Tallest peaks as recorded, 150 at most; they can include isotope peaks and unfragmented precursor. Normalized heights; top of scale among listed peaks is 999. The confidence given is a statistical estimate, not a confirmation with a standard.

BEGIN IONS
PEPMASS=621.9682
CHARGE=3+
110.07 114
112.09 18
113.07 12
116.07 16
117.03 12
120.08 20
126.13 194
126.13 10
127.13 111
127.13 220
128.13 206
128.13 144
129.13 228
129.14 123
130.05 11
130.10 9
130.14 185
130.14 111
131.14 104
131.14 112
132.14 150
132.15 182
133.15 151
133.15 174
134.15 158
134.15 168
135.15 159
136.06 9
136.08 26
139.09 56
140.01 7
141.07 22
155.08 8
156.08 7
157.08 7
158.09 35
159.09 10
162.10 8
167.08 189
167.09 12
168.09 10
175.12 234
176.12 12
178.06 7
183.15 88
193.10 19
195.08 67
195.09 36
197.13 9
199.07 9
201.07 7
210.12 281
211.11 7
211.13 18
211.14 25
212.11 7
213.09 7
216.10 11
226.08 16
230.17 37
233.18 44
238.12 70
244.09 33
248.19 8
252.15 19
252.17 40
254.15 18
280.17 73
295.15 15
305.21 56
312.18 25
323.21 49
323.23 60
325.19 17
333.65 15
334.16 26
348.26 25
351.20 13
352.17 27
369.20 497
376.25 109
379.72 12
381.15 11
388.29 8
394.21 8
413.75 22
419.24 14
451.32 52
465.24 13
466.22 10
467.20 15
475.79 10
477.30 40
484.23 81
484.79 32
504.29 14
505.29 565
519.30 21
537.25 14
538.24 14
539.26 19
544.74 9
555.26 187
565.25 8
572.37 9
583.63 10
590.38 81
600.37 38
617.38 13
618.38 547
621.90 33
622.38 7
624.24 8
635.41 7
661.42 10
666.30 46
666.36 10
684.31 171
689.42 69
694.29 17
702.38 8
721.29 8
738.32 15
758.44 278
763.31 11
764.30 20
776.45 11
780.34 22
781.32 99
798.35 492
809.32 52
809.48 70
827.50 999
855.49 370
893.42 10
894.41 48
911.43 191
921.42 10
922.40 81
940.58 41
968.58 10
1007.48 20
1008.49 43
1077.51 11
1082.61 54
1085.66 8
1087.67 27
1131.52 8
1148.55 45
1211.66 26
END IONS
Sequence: (+304.21)-AELAS(+79.97)PLNEADGHR (prob. 99%)
Modified residues: a TMTpro tag on the N-terminus and phosphorylation on S5 | Monoisotopic mass: 1862.8848 Da | Mass error: -1.1 ppm | Explained intensity: 72% | Cleavages seen: 13 of 13 | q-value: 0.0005 | Source protein: BBSome complex member BBS2 (BBS2, Q9BXC9) | Residues: 361-374 | Residues whose order the peaks leave open: none
What each peak is: y1 (175.12), y2 (312.18), y3 (369.20), y4 (484.23), y5 (555.26), y6 (684.31), y7 (798.35), y8 (911.43), y9 (1008.49), b1 (376.25), b2 (505.29), b3 (618.38), b4 (689.42), y1-NH3 (158.09), y2-NH3 (295.15), y3-NH3 (352.17), y4-H2O (466.22), y4-NH3 (467.20), y5-H2O (537.25), y5-NH3 (538.24), y6-H2O (666.30), y6-H2O++ (333.65), y7-H2O (780.34), y7-NH3 (781.32), y8-H2O (893.42), y8-NH3 (894.41), y10-H3PO4 (1077.51), y10-H3PO4++ (539.26), y11-H3PO4 (1148.55), b3-H2O (600.37), b5-H3PO4 (758.44), b6-H3PO4 (855.49), b7-H3PO4 (968.58), b8-H3PO4 (1082.61), b9-H3PO4 (1211.66), a1 (348.26), a2 (477.30), a3 (590.38), a4 (661.42), internal GH-CO (167.09), internal PL-CO (183.15), internal GH (195.09), internal PL (211.14), internal NE-CO (216.10), internal NE-H2O (226.08), internal NE (244.09), internal PLN (325.19), internal ADGH (381.15), imm H (110.07), imm R-NH3 (112.09), cleaved tag (305.21), reporter ion (126.13), reporter ion (126.13), reporter ion (127.13), reporter ion (127.13), reporter ion (128.13), reporter ion (128.13), reporter ion (129.13), reporter ion (129.14), reporter ion (130.14), reporter ion (130.14), reporter ion (131.14), reporter ion (131.14), reporter ion (132.14), reporter ion (132.15), reporter ion (133.15), reporter ion (133.15), reporter ion (134.15), reporter ion (134.15), reporter ion (135.15), y1 isotope (176.12)

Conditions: Sample organism: Homo sapiens. SP3 digestion with Lys-C/trypsin, serial TiO2 then Fe-NTA phosphopeptide enrichment, TMTpro labelling, high-pH reversed-phase fractionation into 12 fractions, nanoLC C18 on Q Exactive HF-X, MS2 by HCD. Proteins were subjected to digestion with trypsin. Instrument: Q Exactive HF-X. Fragment m/z values are singly charged equivalents where a charge could be assigned, and as recorded otherwise.